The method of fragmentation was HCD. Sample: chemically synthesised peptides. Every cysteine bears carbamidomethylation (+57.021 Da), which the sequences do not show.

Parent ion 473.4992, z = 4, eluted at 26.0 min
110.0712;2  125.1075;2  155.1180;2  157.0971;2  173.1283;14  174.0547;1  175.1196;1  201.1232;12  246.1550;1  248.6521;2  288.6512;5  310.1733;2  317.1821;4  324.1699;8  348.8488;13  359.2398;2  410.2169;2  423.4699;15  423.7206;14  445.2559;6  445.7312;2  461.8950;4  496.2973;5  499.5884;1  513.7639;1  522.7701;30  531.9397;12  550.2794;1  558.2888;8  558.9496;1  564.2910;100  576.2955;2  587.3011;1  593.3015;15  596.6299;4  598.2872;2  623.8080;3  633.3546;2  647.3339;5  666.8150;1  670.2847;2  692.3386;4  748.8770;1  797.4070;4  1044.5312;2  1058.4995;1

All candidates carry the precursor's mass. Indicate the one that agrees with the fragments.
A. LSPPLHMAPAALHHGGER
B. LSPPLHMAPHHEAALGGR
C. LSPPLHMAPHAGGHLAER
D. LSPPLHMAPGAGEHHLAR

Answer: D (LSPPLHMAPGAGEHHLAR).

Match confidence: 99%
Fragment assignments:
- 175.1196: y1 +R
- 246.1550: y2 +A
- 359.2398: y3 +L
- 496.2973: y4 +H
- 248.6521: y4++
- 633.3546: y5 +H
- 317.1821: y5++
- 410.2169: y7++ +GE
- 445.7312: y8++ +A
- 1044.5312: y10 +PG
- 522.7701: y10++
- 348.8488: y10+++
- 558.2888: y11++ +A
- 623.8080: y12++ +M
- 692.3386: y13++ +H
- 461.8950: y13+++
- 748.8770: y14++ +L
- 499.5884: y14+++
- 797.4070: y15++ +P
- 531.9397: y15+++
- 564.2910: y16+++ +P
- 423.4699: y16++++
- 593.3015: y17+++ +S
- 201.1232: b2 +LS
- 513.7639: y10-H2O++
- 173.1283: a2
- 445.2559: int. PPLH
- 550.2794: int. PLHMA
- 576.2955: int. PPLHM
- 647.3339: int. PPLHMA
- 110.0712: immonium H
- 423.7206: y16++++ iso1